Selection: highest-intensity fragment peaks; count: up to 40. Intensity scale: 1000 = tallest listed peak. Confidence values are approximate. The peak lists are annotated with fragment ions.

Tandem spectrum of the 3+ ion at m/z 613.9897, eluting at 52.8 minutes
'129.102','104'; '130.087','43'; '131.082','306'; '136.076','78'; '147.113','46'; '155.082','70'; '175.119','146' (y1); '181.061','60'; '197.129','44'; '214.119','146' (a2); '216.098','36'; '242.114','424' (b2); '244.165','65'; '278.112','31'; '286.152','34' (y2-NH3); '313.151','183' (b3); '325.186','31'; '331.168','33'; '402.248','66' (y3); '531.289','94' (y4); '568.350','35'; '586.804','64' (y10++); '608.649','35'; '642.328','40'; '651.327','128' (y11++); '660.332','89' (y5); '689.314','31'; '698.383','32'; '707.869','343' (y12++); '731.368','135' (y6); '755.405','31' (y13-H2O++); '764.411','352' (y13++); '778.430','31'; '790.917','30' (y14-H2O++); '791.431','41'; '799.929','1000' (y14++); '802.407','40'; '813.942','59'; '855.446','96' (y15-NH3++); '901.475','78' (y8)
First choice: (+26)-SQALLERDGLAEEVQR
Chance of being right: 0.85
Close rivals: none of these (0.15)
PTMs: an acetaldehyde adduct on the N-terminus
Monoisotopic mass: 1838.9486 Da
Explained intensity: 73%
Bonds covered: 11 of 15
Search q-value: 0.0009
Measured neutral mass: 1838.947 Da
Order not shown by the fragments: S1-Q2, R7-D8, G9-L10, V14-Q15

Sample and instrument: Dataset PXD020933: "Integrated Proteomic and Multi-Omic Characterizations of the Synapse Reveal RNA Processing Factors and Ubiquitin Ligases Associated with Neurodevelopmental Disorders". Species in the dataset: Homo sapiens and Mus musculus. Sample details: strain: hiPSC-derived induced neurons; material: induced neurons; time: 3 weeks; extract: postsynaptic density fraction. Proteins were subjected to digestion with trypsin. The instrument in this experiment was Q Exactive; ions were fragmented by HCD.